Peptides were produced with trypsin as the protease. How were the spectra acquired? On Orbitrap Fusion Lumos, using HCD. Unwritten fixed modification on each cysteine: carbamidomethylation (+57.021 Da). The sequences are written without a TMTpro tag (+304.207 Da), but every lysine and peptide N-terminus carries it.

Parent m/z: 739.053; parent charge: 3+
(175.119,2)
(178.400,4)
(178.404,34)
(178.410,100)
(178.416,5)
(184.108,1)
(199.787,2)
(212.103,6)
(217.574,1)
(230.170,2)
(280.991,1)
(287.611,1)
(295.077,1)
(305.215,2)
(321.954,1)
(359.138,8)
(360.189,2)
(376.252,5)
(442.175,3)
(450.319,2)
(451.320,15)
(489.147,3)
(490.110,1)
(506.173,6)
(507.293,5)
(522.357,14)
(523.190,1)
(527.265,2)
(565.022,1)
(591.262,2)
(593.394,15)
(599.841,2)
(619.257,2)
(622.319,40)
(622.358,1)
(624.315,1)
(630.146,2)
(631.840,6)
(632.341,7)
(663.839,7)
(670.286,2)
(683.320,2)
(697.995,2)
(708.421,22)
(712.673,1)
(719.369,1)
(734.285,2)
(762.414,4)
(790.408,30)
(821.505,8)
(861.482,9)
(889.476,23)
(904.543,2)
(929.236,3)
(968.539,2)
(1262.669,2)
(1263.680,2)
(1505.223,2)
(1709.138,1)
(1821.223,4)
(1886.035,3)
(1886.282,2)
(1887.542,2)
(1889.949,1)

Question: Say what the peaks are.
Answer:
451.320 y(1) +K
522.357 y(2) +A
593.394 y(3) +A
708.421 y(4) +D
821.505 y(5) +I
968.539 y(6) +M[Oxidation]
663.839 y(9)++ +PNM[Oxidation]
376.252 b(1) +A
507.293 b(2) +M
622.319 b(3) +D
719.369 b(4) +P
790.408 b(5) +A
889.476 b(6) +V
904.543 y(6)-CH4SO
1262.669 y(9)-CH4SO
631.840 y(9)-CH4SO++
762.414 a(5)
861.482 a(6)
184.108 internal PN-CO
212.103 internal PN
295.077 internal M[Oxidation]M[Oxidation]
359.138 internal PNM[Oxidation]
506.173 internal PNM[Oxidation]M[Oxidation]
523.190 internal M[Oxidation]M[Oxidation]ID
619.257 internal PNM[Oxidation]M[Oxidation]I
734.285 internal PNM[Oxidation]M[Oxidation]ID
305.215 tag ion
632.341 y(9)-CH4SO++ 13C
1263.680 y(9)-CH4SO 13C

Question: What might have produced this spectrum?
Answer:
1. AMDPAVPNM[Oxidation]M[Oxidation]IDAAK, 99%

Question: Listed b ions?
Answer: b1, b2, b3, b4, b5 and b6.

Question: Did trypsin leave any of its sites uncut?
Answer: No missed cleavages.

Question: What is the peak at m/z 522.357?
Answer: That's y(2) at m/z 522.357, in other words the last 2 residues (AK), charge 1+.